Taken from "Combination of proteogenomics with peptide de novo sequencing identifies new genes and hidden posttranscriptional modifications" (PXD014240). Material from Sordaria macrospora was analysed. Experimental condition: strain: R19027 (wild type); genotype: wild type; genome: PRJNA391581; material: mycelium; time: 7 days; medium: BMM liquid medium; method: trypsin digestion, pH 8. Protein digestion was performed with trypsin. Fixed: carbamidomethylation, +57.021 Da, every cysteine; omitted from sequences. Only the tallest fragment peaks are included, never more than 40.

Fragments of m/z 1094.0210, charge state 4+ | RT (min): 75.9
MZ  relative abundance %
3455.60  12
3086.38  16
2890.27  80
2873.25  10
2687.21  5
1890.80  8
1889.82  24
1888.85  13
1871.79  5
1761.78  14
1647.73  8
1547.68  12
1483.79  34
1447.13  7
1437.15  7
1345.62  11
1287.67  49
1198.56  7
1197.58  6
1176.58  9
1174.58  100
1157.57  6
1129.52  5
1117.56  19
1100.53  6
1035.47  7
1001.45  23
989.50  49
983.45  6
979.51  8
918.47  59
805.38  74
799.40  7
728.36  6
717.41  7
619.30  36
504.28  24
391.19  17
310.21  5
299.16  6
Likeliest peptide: IEEQNLNGHYFSDVDQPGKETSQASDPVLGQALWDLSER
Confidence: fairly confident, 90%
Runners-up: n/a
Elemental formula: C189H286N52O68
Monoisotopic mass: 4372.0520 Da
Error: +0.7 ppm
Bonds covered: 14 of 38
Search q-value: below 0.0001
Neutral mass: 4372.055 Da
Labelled peaks: 310.21 internal PVL, 391.19 y3, 504.28 y4, 619.30 y5, 805.38 y6, 918.47 y7, 989.50 y8, 1100.53 y9-NH3, 1117.56 y9, 1174.58 y10, 1287.67 y11, 1345.62 b11, 1483.79 y13, 1547.68 b13, 1761.78 b15, 1889.82 b16, 2873.25 b26-NH3, 2890.27 b26, 3086.38 b28, 3455.60 b32